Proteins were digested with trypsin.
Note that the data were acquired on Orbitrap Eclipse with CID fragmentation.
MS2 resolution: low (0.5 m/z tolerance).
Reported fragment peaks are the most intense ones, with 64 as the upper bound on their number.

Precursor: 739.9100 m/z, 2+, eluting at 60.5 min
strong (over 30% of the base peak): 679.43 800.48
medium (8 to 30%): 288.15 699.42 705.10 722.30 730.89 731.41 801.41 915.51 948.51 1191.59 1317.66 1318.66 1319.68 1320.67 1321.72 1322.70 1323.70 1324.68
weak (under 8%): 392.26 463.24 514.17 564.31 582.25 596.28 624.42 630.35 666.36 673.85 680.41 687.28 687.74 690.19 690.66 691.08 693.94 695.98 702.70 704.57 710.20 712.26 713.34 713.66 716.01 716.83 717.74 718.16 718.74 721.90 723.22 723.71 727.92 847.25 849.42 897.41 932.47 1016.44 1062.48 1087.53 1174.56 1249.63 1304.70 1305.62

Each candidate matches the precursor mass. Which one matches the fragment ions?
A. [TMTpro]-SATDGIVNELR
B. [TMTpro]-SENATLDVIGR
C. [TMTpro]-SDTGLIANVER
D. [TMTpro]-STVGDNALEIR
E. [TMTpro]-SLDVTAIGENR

A, i.e. [TMTpro]-SATDGIVNELR.

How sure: 0.99
Peak assignments: {"y2": 288.15, "b1": 392.26, "b2": 463.24, "y4-NH3": 514.17, "b3": 564.31, "y5": 630.35, "b4": 679.43, "b4 isotope": 680.41, "parent-H2O++": 730.89, "y7": 800.48, "y7 isotope": 801.41, "b6": 849.42, "y8-H2O": 897.41, "y8": 915.51, "b7": 948.51, "y9": 1016.44, "b8": 1062.48, "y10": 1087.53, "b9-NH3": 1174.56, "b9": 1191.59, "b10": 1304.70, "b10 isotope": 1305.62}